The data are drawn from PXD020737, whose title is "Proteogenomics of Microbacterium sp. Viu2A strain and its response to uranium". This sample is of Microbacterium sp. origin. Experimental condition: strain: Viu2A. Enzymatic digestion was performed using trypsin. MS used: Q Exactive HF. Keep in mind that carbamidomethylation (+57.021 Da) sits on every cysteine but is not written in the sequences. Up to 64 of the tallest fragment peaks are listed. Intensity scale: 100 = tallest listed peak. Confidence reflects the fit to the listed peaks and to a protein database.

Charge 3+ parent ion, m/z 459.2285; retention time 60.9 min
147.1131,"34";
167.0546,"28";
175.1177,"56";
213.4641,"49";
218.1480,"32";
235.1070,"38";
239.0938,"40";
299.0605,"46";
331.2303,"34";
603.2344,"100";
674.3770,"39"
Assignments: {"147.1131": "y1 +K", "218.1480": "y2 +A", "331.2303": "y3 +L", "674.3770": "y6 +DDI", "603.2344": "b5"}
Top hit: DSREDVDDILAK
P(correct): 90%
PTMs: none | Matched intensity: 48% | Bond coverage: 5 of 11 | Stretches of unproven order: D1-D5, D7-I9